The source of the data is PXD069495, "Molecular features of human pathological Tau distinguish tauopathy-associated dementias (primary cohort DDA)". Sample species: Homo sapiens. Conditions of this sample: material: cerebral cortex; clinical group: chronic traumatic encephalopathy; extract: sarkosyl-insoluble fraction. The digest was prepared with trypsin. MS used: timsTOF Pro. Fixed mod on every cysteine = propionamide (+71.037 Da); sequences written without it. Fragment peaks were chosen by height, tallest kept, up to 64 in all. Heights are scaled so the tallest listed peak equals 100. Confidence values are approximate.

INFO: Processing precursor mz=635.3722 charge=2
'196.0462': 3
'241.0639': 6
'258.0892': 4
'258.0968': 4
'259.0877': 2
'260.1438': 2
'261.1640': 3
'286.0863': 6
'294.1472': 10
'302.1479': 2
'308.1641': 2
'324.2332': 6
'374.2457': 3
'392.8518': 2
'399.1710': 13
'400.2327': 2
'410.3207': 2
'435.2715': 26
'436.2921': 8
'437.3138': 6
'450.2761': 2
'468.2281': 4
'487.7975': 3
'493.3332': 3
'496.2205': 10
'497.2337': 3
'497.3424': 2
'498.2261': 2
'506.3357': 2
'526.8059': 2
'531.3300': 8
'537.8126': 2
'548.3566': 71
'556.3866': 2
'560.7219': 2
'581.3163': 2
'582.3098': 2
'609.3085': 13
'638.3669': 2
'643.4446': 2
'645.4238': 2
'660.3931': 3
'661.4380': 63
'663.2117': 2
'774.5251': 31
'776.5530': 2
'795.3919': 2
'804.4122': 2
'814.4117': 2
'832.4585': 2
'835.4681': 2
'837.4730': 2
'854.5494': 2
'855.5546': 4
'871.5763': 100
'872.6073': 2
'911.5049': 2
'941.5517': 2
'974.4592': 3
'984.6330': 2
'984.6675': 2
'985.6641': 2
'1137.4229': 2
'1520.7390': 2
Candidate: (pyro)-ECLPLIIFLR (fairly confident)
PTMs: cyclisation to pyroglutamate on the N-terminus | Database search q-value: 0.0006 | Organism: Homo sapiens | Neutral mass: 1268.730 Da
Peak assignments:
m/z 435.2715: y3
m/z 548.3566: y4
m/z 661.4380: y5
m/z 774.5251: y6
m/z 871.5763: y7
m/z 436.2921: y7^2+
m/z 984.6675: y8
m/z 286.0863: b2
m/z 399.1710: b3
m/z 496.2205: b4
m/z 609.3085: b5
m/z 835.4681: b7
m/z 531.3300: y4-17
m/z 854.5494: y7-17
m/z 258.0892: a2
m/z 468.2281: a4
m/z 581.3163: a5
m/z 374.2457: internal IIF
m/z 437.3138: internal LPLI
m/z 985.6641: y8 isotope